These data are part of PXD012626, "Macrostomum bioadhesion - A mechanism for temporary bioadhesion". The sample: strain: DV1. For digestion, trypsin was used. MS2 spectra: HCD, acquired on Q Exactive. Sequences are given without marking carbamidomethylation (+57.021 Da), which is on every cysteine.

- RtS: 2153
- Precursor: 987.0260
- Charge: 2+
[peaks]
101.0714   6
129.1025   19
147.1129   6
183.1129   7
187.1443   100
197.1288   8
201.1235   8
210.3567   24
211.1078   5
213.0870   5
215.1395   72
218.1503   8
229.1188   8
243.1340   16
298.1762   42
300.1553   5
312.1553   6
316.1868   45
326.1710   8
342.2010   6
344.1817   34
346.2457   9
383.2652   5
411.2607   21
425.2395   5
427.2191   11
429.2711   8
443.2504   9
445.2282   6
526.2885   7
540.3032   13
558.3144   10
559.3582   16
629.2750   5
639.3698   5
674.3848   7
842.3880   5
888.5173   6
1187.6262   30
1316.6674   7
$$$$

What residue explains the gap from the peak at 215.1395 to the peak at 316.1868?
Gap: 101.0473 | Match: threonine (T) | Residue mass: 101.0477

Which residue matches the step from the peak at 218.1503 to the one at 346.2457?
The interval measures 128.0954 and matches lysine (K), residue mass 128.0950.

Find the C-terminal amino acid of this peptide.
K (lysine).

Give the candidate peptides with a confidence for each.
TITLEVEPSDTIDNVKAK, 99%

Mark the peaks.
mz,ion
147.1129,y1+
218.1503,y2+
346.2457,y3+
559.3582,y5+
674.3848,y6+
888.5173,y8+
1187.6262,y11+
1316.6674,y12+
215.1395,b2+
316.1868,b3+
429.2711,b4+
558.3144,b5+
129.1025,y1-H2O+
201.1235,y2-NH3+
197.1288,b2-H2O+
298.1762,b3-H2O+
411.2607,b4-H2O+
540.3032,b5-H2O+
639.3698,b6-H2O+
187.1443,a2+
211.1078,int(EV-H2O)
229.1188,int(EV)
243.1340,int(LE)
326.1710,int(VEP)
342.2010,int(LEV)
344.1817,int(TLE)
443.2504,int(TLEV)
629.2750,int(PSDTID)

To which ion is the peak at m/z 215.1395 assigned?
That's b2+ at m/z 215.1395, in other words the first 2 residues (TI), charge 1+.